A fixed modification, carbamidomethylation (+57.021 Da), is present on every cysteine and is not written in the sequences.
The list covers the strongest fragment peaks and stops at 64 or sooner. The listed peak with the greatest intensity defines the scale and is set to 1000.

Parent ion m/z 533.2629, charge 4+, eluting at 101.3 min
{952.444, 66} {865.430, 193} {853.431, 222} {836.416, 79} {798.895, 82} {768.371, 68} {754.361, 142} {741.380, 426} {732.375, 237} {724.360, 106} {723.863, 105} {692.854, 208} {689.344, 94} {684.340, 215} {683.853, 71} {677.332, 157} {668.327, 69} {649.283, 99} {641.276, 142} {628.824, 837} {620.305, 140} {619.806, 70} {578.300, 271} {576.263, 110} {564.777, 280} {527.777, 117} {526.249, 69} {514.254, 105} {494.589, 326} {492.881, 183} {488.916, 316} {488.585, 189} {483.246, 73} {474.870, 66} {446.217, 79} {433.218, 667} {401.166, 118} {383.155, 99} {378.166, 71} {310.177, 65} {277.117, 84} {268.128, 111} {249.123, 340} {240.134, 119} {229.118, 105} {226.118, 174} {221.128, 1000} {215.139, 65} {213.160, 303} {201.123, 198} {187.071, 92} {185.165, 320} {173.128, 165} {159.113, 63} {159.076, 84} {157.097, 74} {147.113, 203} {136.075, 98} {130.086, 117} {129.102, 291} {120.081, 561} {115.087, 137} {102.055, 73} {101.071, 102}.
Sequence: TFEGVDPQTTSMRDVYRK [99%]
Mods: none; Calculated monoisotopic mass: 2129.0212 Da; Mass error: +0.6 ppm; Intensity explained: 55%; Cleavages seen: 9 of 17; Residues the ladder does not order: T1-F2, G4-V5, S11-R17
Peak identities: [(101.071, "imm(Q)"), (102.055, "imm(E)"), (120.081, "imm(F)"), (129.102, "y1-H2O+"), (130.086, "y1-NH3+"), (136.075, "imm(Y)"), (147.113, "y1+"), (157.097, "internal GV"), (159.076, "internal EG-CO"), (187.071, "internal EG"), (221.128, "a2+"), (226.118, "internal PQ"), (249.123, "b2+"), (277.117, "internal FE"), (378.166, "b3+"), (401.166, "internal EGVD"), (494.589, "y12+++"), (527.777, "y8++"), (578.300, "y9++"), (620.305, "y10-NH3++"), (628.824, "y10++"), (649.283, "b6+"), (683.853, "y11-H2O++"), (684.340, "y11-NH3++"), (692.854, "y11++"), (732.375, "y12-H2O++"), (741.380, "y12++"), (798.895, "y13++")]

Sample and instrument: Sample source (organism): Homo sapiens. Conditions of this sample: material: colorectal tissue, microdissected cells (FFPE); clinical group: cancer. The protein sample was treated with trypsin for digestion. MS2 fragmentation method: HCD.